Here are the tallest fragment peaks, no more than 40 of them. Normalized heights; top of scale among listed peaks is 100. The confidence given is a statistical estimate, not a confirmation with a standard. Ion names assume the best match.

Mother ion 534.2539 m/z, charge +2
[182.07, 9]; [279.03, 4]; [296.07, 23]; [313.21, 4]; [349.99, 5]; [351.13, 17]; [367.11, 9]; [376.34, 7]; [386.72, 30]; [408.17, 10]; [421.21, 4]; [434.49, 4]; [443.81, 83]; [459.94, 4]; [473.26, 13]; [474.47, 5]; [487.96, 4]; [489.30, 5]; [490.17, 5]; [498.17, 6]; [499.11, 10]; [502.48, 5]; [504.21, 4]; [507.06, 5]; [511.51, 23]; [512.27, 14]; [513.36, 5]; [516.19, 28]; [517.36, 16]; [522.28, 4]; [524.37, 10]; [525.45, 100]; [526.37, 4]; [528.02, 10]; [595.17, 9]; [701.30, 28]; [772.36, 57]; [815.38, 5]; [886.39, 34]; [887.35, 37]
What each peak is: 525.45 precursor-H2O++; 772.36 b5; 886.39 b6; 701.30 b4; 296.07 y2; 473.26 b2; 182.07 y1; 367.11 y3; 595.17 y5; 498.17 y4; 279.03 y2-NH3
What it could be:
1) [TMT6plex]-ENPMANY: near certain
Mods: a TMT 6/10/11-plex tag on the N-terminus | Chemical formula: C43[13C]4H71N10[15N]O15S | Mass error: -2.2 ppm | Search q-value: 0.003 | Residues the ladder does not order: E1-N2

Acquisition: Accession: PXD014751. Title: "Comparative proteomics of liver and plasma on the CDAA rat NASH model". The biological material was derived from Rattus norvegicus. Sample conditions: strain: Han Wistar (RjHan:WI); time: 12 weeks on diet; diet: CDAA and CSAA animals mixed in one TMT plex. Proteolysis was carried out with trypsin. The mass spectrometer used was Orbitrap Fusion Lumos, with CID as the fragmentation method. The fragment scans are low resolution (about ±0.5 m/z).